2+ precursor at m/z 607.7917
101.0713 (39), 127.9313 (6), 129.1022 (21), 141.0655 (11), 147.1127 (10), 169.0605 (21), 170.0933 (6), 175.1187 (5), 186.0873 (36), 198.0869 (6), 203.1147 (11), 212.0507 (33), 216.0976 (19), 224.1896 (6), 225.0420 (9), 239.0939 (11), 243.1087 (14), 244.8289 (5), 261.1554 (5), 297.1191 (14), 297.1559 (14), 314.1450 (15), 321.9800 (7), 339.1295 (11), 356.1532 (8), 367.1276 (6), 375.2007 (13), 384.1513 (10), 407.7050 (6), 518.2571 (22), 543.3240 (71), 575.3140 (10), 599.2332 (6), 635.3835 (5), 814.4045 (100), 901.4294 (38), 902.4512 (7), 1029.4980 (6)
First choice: ANQSPAQE(me)NNK [probable]
PTMs: methylation on E8
Share of listed intensity explained: 64%
Cleavages seen: 7 of 10
Species: Bacillus subtilis
Annotated peaks: 147.1127 y1, 261.1554 y2, 375.2007 y3, 518.2571 y4, 814.4045 y7, 407.7050 y7^2, 901.4294 y8, 1029.4980 y9, 186.0873 b2, 314.1450 b3, 129.1022 y1-18, 169.0605 b2-17, 297.1191 b3-17, 384.1513 b4-17, 198.0869 int(QS-18), 216.0976 int(QS), 243.1087 int(NQ), 297.1559 int(PAQ), 101.0713 Q immonium

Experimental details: The origin of the sample is Bacillus subtilis subsp. subtilis str. 168. The digestion used trypsin. Mass spectrometer: Q Exactive.